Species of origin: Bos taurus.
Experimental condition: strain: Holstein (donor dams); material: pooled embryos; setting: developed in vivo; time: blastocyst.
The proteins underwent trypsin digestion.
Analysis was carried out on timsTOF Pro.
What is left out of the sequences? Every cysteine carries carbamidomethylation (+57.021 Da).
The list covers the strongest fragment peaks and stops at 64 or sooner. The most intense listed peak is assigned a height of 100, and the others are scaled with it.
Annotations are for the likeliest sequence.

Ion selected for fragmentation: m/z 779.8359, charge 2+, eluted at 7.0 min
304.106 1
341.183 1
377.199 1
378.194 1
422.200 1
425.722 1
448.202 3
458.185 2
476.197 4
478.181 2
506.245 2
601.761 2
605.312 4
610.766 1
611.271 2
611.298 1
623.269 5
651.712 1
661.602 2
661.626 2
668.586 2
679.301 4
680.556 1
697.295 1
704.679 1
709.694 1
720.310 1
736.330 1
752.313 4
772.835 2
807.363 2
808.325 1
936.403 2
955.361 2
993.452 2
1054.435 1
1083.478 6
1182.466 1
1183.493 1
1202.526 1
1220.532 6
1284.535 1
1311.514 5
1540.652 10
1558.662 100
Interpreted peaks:
- p, 1558.662
- y10, 1220.532
- y9, 1083.478
- b11, 1311.514
- b5, 623.269
- y11(2+), 679.301
- y5, 605.312
- b4, 476.197
- b6, 752.313
- a4, 448.202
- y4, 506.245
- y7, 807.363
- y8, 936.403
- y10-H2O(2+), 601.761
- b4-H2O, 458.185
- b10, 1182.466
- y12(2+), 736.330
- y10-H2O, 1202.526
- y10(2+), 610.766
- y3, 377.199
Proposed peptide: SNHHFESDVEETK
Match probability: 0.99
Runners-up: nothing close
Mods: none
Elemental formula: C65H95N19O26
Calculated mass: 1557.6696 Da
Error: -7.9 ppm
Bond coverage: 10 of 12
From protein: Gamma-glutamyl hydrolase (GGH, A7YWG4)
Location: 282-294
Species: Bos taurus
Order taken from the database: S7-D8, T12-K13